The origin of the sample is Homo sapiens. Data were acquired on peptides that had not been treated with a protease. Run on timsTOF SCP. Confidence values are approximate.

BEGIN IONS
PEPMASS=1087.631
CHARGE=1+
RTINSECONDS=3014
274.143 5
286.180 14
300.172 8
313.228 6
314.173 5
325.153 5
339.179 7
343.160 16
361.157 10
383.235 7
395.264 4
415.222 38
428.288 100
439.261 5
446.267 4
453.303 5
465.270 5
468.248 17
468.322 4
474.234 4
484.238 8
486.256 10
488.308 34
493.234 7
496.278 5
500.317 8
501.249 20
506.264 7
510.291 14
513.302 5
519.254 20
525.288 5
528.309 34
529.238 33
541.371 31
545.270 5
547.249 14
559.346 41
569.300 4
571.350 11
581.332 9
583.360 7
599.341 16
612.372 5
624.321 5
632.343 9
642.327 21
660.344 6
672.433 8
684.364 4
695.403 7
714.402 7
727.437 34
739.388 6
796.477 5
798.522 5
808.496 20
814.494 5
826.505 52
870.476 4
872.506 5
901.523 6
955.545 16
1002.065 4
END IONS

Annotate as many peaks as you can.
  428.288 y4+
  541.371 y5+ +L
  727.437 y6+ +W
  814.494 y7+ +S
  901.523 y8+ +S
  274.143 b3+ +SVS
  547.249 b5+ +SW
  660.344 b6+ +L
  870.476 b8+ +PL
  313.228 y3-H2O+
  796.477 y7-H2O+
  529.238 b5-H2O+
  642.327 b6-H2O+
  739.388 b7-H2O+
  519.254 a5+
  632.343 a6+
  361.157 int. SSW
  395.264 int. LPLA
  474.234 int. SSWL

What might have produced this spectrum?
#1 SVSSWLPLAK | 99%
Likely interfering peptide: TLAEIAKVEL, 1+, precursor 1086.65. Ions: b3+ 286.180, b4+ 415.222, y4+ 488.308, b5+ 528.309, y5+ 559.346, b6+ 599.341, y6+ 672.433, b8+ 826.505, y8+ 872.506, b9+ 955.545